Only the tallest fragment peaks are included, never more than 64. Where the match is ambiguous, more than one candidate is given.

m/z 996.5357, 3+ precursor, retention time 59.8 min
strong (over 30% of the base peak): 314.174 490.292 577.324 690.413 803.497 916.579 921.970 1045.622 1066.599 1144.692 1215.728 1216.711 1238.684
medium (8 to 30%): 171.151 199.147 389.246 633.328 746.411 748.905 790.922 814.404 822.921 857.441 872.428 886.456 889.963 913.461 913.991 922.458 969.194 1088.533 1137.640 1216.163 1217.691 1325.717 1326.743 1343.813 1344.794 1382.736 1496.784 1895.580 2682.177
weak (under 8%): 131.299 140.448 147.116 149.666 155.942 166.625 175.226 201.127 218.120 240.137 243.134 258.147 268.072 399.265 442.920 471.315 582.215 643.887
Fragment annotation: y1 147.116 | y3 389.246 | y4 490.292 | y5 577.324 | y6 690.413 | y7 803.497 | y8 916.579 | y9 1045.622 | y10 1144.692 | y11 1215.728 | b15++ 822.921 | y2-H2O 258.147 | b9-NH3 1066.599 | b10-NH3 1137.640 | b11-NH3 1238.684 | b12-NH3 1325.717 | b13-NH3 1382.736 | b14-NH3 1496.784 | internal TV 201.127 | internal IQ(deam) 243.134
Matches: {"VKEQIQ(deam)RTVATSGNMQAVELLLSTLEK": 0.40, "VKEQ(deam)IQRTVATSGNMQAVELLLSTLEK": 0.40, "VKEQIQRTVATSGNMQAVELLLSTLEK as its M+1 isotope": 0.05}
Protein match: Interferon-induced helicase C domain-containing protein 1 (IFIH1, Q9BYX4) | Taxon: Homo sapiens | Precursor neutral mass: 2986.585 Da

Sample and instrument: The sample under study is from Homo sapiens. The fragments were produced by HCD.